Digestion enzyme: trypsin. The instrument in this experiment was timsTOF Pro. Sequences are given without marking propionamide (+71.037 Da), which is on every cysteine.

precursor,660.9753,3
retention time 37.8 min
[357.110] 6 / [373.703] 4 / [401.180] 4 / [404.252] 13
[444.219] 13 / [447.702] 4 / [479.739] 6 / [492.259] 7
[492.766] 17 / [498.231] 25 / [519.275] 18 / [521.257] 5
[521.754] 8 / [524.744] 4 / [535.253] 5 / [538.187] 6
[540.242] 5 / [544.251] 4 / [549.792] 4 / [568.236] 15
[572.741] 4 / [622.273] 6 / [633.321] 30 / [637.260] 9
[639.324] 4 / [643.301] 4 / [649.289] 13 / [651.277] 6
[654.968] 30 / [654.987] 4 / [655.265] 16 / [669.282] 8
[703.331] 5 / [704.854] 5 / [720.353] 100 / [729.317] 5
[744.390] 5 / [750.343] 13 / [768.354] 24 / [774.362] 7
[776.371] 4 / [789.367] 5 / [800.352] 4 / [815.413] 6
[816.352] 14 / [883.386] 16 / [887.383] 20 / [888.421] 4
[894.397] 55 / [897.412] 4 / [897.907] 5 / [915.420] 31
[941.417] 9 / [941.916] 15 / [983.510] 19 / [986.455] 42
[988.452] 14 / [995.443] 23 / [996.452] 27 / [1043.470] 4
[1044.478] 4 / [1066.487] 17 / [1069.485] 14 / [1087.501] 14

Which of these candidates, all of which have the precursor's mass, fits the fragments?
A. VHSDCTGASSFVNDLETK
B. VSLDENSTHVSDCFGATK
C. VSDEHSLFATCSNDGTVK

C: VSDEHSLFATCSNDGTVK. The matched b and y ions number 1 for A, 3 for B and 18 for C.

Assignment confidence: firm, 99%
Peak annotations: 404.25 is y4, 447.70 is y8 2+, 498.23 is y9 2+, 519.28 is y5, 524.74 is y10-H2O 2+, 535.25 is b10-H2O 2+, 540.24 is a5, 544.25 is b10 2+, 568.24 is b5, 622.27 is b11-H2O 2+, 633.32 is y6, 637.26 is b6-H2O, 654.97 is parent-H2O 3+, 655.27 is b6, 703.33 is y7-NH3, 720.35 is y7, 750.34 is b7-H2O, 768.35 is b7, 894.40 is y8, 897.41 is b8-H2O, 897.91 is y16 2+, 915.42 is b8, 941.42 is y17 2+, 941.92 is y17 2+ 13C, 986.46 is b9, 995.44 is y9, 996.45 is y9 13C, 1066.49 is y10, 1069.49 is b10-H2O, 1087.50 is b10